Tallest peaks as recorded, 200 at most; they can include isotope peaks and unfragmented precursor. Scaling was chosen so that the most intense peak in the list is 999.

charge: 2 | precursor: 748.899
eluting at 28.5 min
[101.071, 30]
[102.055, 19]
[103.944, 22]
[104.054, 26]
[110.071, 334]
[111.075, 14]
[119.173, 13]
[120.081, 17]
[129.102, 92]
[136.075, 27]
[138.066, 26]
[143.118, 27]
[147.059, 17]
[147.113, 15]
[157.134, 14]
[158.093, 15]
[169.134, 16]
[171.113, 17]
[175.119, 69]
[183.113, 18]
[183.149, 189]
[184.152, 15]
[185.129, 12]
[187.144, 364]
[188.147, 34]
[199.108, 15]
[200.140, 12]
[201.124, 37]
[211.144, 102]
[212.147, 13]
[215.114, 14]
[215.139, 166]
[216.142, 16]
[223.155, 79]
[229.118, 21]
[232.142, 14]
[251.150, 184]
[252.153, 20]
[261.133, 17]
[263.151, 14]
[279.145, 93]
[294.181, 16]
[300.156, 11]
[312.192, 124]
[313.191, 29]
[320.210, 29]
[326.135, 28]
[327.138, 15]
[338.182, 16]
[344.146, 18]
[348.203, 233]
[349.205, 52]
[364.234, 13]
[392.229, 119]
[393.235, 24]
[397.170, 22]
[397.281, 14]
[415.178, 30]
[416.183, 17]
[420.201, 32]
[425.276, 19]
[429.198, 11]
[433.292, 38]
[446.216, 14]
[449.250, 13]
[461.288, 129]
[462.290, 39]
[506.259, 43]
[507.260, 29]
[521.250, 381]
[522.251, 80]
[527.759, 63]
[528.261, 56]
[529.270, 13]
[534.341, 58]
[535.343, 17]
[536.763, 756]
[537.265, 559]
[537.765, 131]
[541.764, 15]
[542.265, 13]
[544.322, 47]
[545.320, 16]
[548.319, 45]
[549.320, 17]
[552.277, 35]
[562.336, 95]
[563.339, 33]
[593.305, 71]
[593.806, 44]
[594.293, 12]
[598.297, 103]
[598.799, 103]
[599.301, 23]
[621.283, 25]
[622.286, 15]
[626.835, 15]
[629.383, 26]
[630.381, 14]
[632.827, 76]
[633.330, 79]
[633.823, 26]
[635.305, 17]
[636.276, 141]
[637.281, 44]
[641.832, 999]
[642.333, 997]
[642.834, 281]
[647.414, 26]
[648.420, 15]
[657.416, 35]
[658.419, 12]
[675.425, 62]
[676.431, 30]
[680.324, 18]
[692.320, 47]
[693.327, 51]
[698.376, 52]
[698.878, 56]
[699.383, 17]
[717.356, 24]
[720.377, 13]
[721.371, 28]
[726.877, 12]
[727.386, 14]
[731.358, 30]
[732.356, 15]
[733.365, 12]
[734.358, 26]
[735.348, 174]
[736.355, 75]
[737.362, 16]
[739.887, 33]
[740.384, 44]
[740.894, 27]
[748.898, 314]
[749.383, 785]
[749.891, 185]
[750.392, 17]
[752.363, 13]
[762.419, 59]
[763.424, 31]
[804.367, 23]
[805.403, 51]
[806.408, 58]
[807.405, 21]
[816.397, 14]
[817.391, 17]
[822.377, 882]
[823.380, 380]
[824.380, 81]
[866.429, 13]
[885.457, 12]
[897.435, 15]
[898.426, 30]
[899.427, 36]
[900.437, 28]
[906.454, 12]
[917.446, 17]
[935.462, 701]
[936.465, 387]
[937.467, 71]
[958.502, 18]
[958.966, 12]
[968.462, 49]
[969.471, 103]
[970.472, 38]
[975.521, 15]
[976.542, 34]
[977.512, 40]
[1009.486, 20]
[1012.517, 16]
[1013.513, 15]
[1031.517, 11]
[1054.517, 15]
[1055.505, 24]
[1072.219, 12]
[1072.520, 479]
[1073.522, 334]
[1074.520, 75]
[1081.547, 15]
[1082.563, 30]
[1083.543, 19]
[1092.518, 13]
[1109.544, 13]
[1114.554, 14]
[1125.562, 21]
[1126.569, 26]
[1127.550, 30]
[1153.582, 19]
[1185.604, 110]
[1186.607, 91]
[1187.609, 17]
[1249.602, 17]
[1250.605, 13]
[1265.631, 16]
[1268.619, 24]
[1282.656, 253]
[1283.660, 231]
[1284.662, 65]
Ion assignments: imm M 104.054; imm H 110.071; imm H+i 111.075; y1-NH3 158.093; y1 175.119; int. LS-H2O 183.113; int. LP-CO 183.149; int. LP-CO+i 184.152; a2 187.144; a2+i 188.147; int. LS 201.124; int. LP 211.144; int. LP+i 212.147; y2-NH3 215.114; b2 215.139; b2+i 216.142; int. IH-CO 223.155; y2 232.142; int. IH 251.150; int. IH+i 252.153; b3-H2O 294.181; b3 312.192; int. HLS 338.182; int. PIH 348.203; int. PIH+i 349.205; int. IHL 364.234; a4 397.281; y4 420.201; b4 425.276; int. LPIH 461.288; int. LPIH+i 462.290; y5 521.250; y5+i 522.251; y10-H2O(2+) 527.759; y10-H2O(2+)+i 528.261; a5 534.341; a5+i 535.343; y10(2+) 536.763; y10(2+)+i 537.265; y10(2+)+2i 537.765; b5-H2O 544.322; b5-H2O+i 545.320; int. PIHLS 548.319; int. PIHLS+i 549.320; b5 562.336; b5+i 563.339; y11(2+) 593.305; y11(2+)+i 593.806; y12-H2O(2+) 632.827; b12(2+) 633.330; y6 636.276; y6+i 637.281; y12(2+) 641.832; y12(2+)+i 642.333; y12(2+)+2i 642.834; b6 675.425; b6+i 676.431; y13(2+) 698.376; y13(2+)+i 698.878; y13(2+)+2i 699.383; y7 735.348; y7+i 736.355; y7+2i 737.362; prec-H2O(2+) 739.887; prec-NH3(2+) 740.384; prec(2+) 748.898; y8-H2O 804.367; y8 822.377; y8+i 823.380; y8+2i 824.380; y9-H2O 917.446; y9 935.462; y9+i 936.465; y9+2i 937.467; b9 976.542; y10-H2O 1054.517; y10 1072.520; y10+i 1073.522; y10+2i 1074.520; y11 1185.604; y11+i 1186.607; y11+2i 1187.609; y12 1282.656; y12+i 1283.660; y12+2i 1284.662
Best hit: TLPIHLSVDTGMGR
ID confidence: 75%
Also possible: TLPIHISVDTGMGR - 20%
Leucine and isoleucine cannot be told apart here.

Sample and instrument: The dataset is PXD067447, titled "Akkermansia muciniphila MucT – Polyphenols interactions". The biological source of the sample is Akkermansia muciniphila ATCC BAA-835. Conditions of this sample: strain: MucT (ATCC BAA-835); material: cells; medium: basal medium; treatment: vehicle control; time: 21 h. Peptides were produced with trypsin as the protease. Peptides were fragmented with HCD and the spectra were recorded on Orbitrap Exploris 480.